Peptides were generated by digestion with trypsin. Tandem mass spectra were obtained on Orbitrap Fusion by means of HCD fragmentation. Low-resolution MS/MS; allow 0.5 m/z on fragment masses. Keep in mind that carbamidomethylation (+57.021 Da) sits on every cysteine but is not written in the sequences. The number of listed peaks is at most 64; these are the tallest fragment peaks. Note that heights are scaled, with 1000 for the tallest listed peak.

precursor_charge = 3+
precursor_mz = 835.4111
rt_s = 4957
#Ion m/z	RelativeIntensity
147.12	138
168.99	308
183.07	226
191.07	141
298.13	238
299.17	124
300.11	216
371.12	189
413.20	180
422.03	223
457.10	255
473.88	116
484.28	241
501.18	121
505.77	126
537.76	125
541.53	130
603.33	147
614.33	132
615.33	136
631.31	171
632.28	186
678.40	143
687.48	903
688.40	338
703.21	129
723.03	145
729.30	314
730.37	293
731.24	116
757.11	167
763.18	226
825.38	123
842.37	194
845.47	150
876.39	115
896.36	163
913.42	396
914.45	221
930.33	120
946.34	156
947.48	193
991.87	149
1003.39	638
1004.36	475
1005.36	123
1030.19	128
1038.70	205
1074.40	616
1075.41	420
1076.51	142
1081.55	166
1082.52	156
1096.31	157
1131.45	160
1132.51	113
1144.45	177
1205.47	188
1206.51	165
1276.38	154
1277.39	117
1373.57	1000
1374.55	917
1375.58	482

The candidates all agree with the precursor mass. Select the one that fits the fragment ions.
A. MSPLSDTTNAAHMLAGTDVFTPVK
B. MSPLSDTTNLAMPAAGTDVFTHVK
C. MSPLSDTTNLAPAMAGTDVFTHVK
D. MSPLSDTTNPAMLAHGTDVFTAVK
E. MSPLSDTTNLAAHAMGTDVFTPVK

Answer: C (MSPLSDTTNLAPAMAGTDVFTHVK). Matching b and y ions: 5 for A, 16 for B, 19 for C, 7 for D and 9 for E.

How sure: very high
Fragment ions:
  1373.57 y13
  1374.55 y13 isotope
  687.48 y13++
  1003.39 y9
  1074.40 y10
  1004.36 y9 isotope
  1075.41 y10 isotope
  484.28 y4
  298.13 b3-H2O
  1038.70 y20++
  947.48 b9
  1205.47 y11
  631.31 y5
  1206.51 y11 isotope
  1131.45 b11
  946.34 y8
  1276.38 y12
  845.47 y7
  603.33 y11++ or a6
  723.03 y14++
  678.40 y13-H2O++
  191.07 a2
  147.12 y1
  537.76 y10++
  930.33 b9-NH3
  1277.39 y12 isotope
  473.88 y8++
  1132.51 b11 isotope